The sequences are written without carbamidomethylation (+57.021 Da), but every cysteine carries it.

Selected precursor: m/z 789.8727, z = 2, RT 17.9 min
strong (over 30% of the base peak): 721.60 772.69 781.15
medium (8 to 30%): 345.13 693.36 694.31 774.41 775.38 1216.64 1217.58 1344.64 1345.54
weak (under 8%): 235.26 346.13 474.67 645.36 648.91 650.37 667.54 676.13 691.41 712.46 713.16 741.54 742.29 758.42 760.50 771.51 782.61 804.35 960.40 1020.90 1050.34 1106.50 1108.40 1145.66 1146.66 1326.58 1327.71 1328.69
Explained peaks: 775.38 is y8 | 1145.66 is y12 | 1216.64 is y13 +A | 1344.64 is y14 +Q | 721.60 is y15^2 +P | 235.26 is b2 +HP | 804.35 is b8 | 758.42 is y8-NH3 | 1326.58 is y14-H2O | 1327.71 is y14-NH3 | 712.46 is y15-H2O^2 | 345.13 is b3-H2O | 781.15 is prec-H2O^2 | 1146.66 is y12 iso1 | 1217.58 is y13 iso1 | 1328.69 is y14-NH3 iso1 | 1345.54 is y14 iso1
Matches: {"HPQAGQGQPSQSGSGR": 0.90}
Mods: none | Molecular formula: C62H99N25O24 | Theoretical neutral mass: 1577.7295 Da | Intensity explained: 64% | Backbone bonds with an ion: 5 of 15 | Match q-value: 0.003 | From protein: Filaggrin family member 2 (Flg2, A0AAA9WWH7) | Organism: Mus musculus | Precursor neutral mass: 1577.731 Da

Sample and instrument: Derived from Mus musculus. Sample details: treatment: pulsed SILAC heavy lysine diet. The protein sample was treated with trypsin for digestion. Ions fragmented via CID. Low-resolution MS/MS; allow 0.5 m/z on fragment masses.